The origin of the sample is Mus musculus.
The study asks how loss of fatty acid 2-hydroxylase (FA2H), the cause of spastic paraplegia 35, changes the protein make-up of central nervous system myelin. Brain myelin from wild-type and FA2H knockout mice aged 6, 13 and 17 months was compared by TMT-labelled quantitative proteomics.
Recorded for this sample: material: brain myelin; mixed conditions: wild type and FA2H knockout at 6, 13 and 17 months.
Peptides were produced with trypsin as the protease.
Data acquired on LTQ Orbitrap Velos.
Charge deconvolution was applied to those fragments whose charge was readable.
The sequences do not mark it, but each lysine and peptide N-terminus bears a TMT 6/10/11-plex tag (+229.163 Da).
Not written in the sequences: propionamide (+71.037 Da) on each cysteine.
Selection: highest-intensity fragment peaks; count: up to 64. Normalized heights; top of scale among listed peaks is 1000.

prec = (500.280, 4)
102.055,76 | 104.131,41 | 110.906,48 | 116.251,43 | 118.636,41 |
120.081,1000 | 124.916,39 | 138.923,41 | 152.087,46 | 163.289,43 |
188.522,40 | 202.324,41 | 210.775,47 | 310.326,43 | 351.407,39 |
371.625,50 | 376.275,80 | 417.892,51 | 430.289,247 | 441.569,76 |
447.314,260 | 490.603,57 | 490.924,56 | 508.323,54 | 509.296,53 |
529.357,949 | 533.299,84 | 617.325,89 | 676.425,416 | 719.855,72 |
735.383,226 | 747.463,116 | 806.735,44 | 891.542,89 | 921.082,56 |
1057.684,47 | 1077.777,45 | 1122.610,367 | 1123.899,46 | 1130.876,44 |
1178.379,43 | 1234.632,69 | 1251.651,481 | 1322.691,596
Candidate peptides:
#1 VTVFAEGCHGHLAK [99%]
Chemical formula: C84[13C]8H146N22[15N]2O23S
Theoretical neutral mass: 1997.0922 Da
Taxon: Mus musculus
Fragment ions: 120.081 imm(F), 529.357 b3, 1322.691 y10, 1251.651 y9, 676.425 b4, 1122.610 y8, 447.314 y2, 430.289 b2, 735.383 y11++, 747.463 b5, 891.542 y6, 617.325 y9-H2O++, 533.299 y7++, 376.275 y1, 102.055 imm(E), 441.569 y10+++, 719.855 b11++, 1234.632 y9-NH3, 417.892 y9+++